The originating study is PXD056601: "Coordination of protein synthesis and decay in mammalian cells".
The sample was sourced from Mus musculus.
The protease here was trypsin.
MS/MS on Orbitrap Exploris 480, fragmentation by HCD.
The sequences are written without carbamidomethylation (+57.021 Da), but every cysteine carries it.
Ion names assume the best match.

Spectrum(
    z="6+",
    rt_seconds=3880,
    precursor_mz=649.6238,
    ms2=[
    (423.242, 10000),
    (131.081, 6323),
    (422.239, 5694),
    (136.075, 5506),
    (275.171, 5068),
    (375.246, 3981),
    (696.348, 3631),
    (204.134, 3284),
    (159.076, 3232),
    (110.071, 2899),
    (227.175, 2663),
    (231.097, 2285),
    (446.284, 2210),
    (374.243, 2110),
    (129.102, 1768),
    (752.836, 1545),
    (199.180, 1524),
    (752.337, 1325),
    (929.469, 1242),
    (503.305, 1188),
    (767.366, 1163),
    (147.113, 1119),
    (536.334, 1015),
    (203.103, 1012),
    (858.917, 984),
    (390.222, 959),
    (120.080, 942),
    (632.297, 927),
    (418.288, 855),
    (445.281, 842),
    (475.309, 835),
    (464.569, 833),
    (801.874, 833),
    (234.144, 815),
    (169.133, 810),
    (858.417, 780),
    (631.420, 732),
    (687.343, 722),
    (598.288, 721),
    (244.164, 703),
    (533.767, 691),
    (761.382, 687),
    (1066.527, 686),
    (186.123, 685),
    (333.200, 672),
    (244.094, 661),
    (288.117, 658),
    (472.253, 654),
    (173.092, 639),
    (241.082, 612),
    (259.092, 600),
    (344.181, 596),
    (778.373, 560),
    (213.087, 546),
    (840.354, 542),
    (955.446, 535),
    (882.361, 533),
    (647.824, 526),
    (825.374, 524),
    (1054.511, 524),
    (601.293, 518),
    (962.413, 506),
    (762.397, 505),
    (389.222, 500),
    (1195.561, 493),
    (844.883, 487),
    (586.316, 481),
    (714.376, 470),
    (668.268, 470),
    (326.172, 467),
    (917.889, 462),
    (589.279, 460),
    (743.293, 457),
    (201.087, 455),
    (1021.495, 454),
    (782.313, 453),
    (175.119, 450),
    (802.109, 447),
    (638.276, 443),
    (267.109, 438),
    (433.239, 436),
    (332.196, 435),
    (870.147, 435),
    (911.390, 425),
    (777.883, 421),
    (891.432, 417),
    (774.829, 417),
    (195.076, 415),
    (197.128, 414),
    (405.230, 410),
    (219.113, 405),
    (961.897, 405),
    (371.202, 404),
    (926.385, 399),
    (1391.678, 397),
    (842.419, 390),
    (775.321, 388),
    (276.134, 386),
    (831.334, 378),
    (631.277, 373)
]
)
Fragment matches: y1 +K (147.113); y2 +S (234.144); y3 +H (371.202); y4 +T (472.253); y5 +E (601.293); y6 +L (714.376); y8 +SQ (929.469); y9 +H (1066.527); y9++ (533.767); y10 +E (1195.561); y10++ (598.288); y11++ +V (647.824); y12 +P (1391.678); y12++ (696.348); y12+++ (464.569); y13++ +Y (777.883); b2 +SA (159.076); b3 +E (288.117); y1-H2O (129.102); y10-H2O++ (589.279); y12-H2O++ (687.343); a2 (131.081); GDA internal (244.094); PVE internal (326.172); LET internal (344.181); immonium H (110.071); immonium Y (136.075)
Candidates, best first:
* SAEETGDARPETAMDHEHMTAAYPVEHSQLETHSK (fairly high, 90%)
Chemical formula: C161H246N48O61S2
Calculated monoisotopic mass: 3891.7064 Da
Matched intensity: 32%
Bonds covered: 14 of 34
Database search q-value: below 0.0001
From protein: Protein PRRC2C (Prrc2c, Q3TLH4)
Taxon: Mus musculus